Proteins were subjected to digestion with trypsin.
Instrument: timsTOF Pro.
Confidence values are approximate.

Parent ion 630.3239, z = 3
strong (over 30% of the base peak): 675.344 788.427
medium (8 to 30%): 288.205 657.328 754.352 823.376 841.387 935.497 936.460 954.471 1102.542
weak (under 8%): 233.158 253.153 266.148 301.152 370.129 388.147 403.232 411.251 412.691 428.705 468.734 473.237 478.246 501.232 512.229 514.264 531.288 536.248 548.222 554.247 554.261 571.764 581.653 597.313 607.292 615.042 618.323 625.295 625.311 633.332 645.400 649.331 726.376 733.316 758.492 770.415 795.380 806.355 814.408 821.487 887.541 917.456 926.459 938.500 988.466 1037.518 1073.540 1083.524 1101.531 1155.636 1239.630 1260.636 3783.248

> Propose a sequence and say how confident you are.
{"TWSHLESIFIGSQDIR": "99%"}

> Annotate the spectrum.
266.148 is y4++; 288.205 is y2; 301.152 is y5-NH3++; 388.147 is GSQD internal; 403.232 is y3; 468.734 is b8-H2O++; 512.229 is b4; 514.264 is y4-NH3; 531.288 is y4; 597.313 is a5; 618.323 is y5; 625.311 is b5; 657.328 is y6-H2O; 675.344 is y6; 754.352 is b6; 770.415 is y7-H2O; 788.427 is y7; 823.376 is b7-H2O; 841.387 is b7; 935.497 is y8; 936.460 is b8-H2O; 954.471 is b8; 1073.540 is a9; 1083.524 is b9-H2O; 1101.531 is b9

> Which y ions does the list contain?
y2, y3, y4, y5, y6, y7 and y8.

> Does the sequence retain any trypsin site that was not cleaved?
It has none.

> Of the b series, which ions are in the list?
b4, b5, b6, b7, b8 and b9.